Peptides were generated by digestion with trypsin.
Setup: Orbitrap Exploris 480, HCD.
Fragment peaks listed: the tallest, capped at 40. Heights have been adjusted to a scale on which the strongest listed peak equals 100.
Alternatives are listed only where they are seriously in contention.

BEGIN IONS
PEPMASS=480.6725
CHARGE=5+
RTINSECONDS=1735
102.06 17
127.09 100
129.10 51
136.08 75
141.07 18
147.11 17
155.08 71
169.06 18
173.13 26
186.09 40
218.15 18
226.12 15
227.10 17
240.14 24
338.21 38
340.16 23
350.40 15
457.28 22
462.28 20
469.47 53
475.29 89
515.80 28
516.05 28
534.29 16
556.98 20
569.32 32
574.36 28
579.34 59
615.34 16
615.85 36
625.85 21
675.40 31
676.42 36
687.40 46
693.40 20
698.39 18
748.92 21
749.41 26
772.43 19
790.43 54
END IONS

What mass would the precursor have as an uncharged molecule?
The value is 2398.326 Da, the product of (m/z − 1.00728) and 5.

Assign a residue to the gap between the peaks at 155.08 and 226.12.
The peaks are 71.04 apart, matching alanine (A) with residue mass 71.04.

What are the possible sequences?
GPANPEVKEKVLAYLDTVEKAK
ID confidence: 0.99
Other possibilities: -

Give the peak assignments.
- a2, 127.09
- y4, 475.29
- immonium Y, 136.08
- b2, 155.08
- y7, 790.43
- y1-H2O, 129.10
- y18^3+, 687.40
- int. AN, 186.09
- y6^2+, 338.21
- y10^2+, 569.32
- y6, 675.40
- y5, 574.36
- b4, 340.16
- y4-H2O, 457.28
- y11^2+, 625.85
- b14^2+, 748.92
- y7-H2O, 772.43
- y2, 218.15
- immonium E, 102.06
- y1, 147.11
- int. PE, 227.10
- b3, 226.12

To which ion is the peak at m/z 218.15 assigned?
The m/z 218.15 peak is y2, meaning the last 2 residues (AK), charge 1+.

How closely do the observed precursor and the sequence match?
Calculated m/z: 480.6694; error: +6.4 ppm.

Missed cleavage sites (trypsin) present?
It contains 3, located after K8, K10 and K20.